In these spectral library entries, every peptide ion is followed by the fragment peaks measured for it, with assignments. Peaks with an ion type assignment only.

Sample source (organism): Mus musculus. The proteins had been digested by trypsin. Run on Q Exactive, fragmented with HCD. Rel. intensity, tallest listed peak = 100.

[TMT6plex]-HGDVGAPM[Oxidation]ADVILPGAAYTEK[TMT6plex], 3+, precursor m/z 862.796
110.0717	4	immonium H
136.0759	4	immonium Y
155.0817	17	int. PG
219.0800	3	int. M[Oxidation]A
226.1189	23	int. GAP
230.1705	48	whole tag
245.0957	28	int. PM[Oxidation]
297.1561	12	int. PGAA
316.1329	12	int. APM[Oxidation]
334.1068	4	int. M[Oxidation]AD
348.1878	8	b_5++
367.2292	8	b_1
376.2761	33	y_1
383.7061	9	b_6++
431.1600	83	int. PM[Oxidation]AD
432.2287	11	b_7++
460.2201	3	int. PGAAY
505.3189	15	y_2
505.7506	13	b_8++
530.2286	7	int. PM[Oxidation]ADV
533.2935	6	y_8++
539.2785	24	b_3
541.2686	4	b_9++
598.7828	45	b_10++
606.3666	27	y_3
638.3469	12	b_4
648.3152	5	b_11++
695.3678	25	b_5
738.4102	18	a_6
766.4051	100	b_6
769.4297	20	y_4
840.4670	9	y_5
968.5259	5	y_7
1065.5793	18	y_8
Est. probability: 98%

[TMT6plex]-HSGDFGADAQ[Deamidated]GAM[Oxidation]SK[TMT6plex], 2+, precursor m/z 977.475
110.0719	5	immonium H
230.1706	100	whole tag
339.2345	22	a_1
367.2296	33	b_1
376.2762	24	y_1
426.2673	5	a_2
436.2495	1	b_2-H2O
454.2622	12	b_2
463.3085	22	y_2
511.2841	4	b_3
546.3460	17	y_3-CH4SO
608.3010	1	b_4-H2O
617.3815	6	y_4-CH4SO
626.3105	60	b_4
674.4044	21	y_5-CH4SO
738.4057	1	y_5
745.3830	6	a_5
773.3785	4	b_5
803.4451	3	y_6-CH4SO
830.4001	4	b_6
873.4407	1	a_7
874.4860	26	y_7-CH4SO
901.4380	7	b_7
945.4745	34	p-CH4SO++
945.9761	51	p-CH4SO++ iso1
989.5135	5	y_8-CH4SO
1016.4649	22	b_8
1087.5114	2	b_9
1117.5643	5	y_10-CH4SO
1216.5430	1	b_10
1264.6403	9	y_11-CH4SO
1273.5647	1	b_11
1274.5698	1	b_11 iso1
1344.6013	1	b_12
1345.6006	1	b_12 iso1
1427.6437	1	b_13-CH4SO
1436.6902	3	y_13-CH4SO
Est. probability: 99%

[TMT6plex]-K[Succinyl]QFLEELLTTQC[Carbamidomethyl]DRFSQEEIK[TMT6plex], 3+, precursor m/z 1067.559
120.0811	14	immonium F
230.1704	100	whole tag
243.1342	7	int. LE
259.0927	8	int. EE
367.2076	7	b_3++
372.1773	4	int. LEE
376.2760	74	y_1
423.7502	9	b_4++
458.2816	43	b_1
489.3604	41	y_2
558.3460	6	a_2
586.3405	32	b_2
600.3946	5	y_3-H2O
618.4028	19	y_3
624.8461	5	y_8-NH3++
633.3555	48	y_8++
705.4122	14	a_3
733.4082	30	b_3
747.4472	6	y_4
818.4971	5	a_4
834.9158	4	y_11++
846.4940	17	b_4
875.5063	6	y_5
935.9645	7	y_13++
947.5425	5	a_5
962.5316	9	y_6
963.5364	11	y_6 iso1
975.5352	22	b_5
992.5029	5	y_14++
1049.0443	9	y_15++
1061.8887	10	p-NH3+++
1104.5759	25	b_6
1109.5980	10	y_7
1113.5686	5	y_16++
1217.6661	13	b_7
1265.7045	4	y_8
1330.7544	8	b_8
1356.6548	8	b_19++
Est. probability: 90%

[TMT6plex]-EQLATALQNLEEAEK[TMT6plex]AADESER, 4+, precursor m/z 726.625
101.0715	20	immonium Q
158.0926	11	y_1-NH3
175.1192	58	y_1
230.1705	100	whole tag
391.1940	25	y_3
520.2371	72	y_4
567.8022	20	y_8++
632.3225	12	y_9++
635.2634	11	y_5
667.8416	34	y_10++
706.3024	9	y_6
723.3566	11	y_11-H2O++
732.3618	27	y_11++
777.3375	14	y_7
787.8795	18	y_12-H2O++
796.8844	59	y_12++
853.4263	58	y_13++
Est. probability: 90%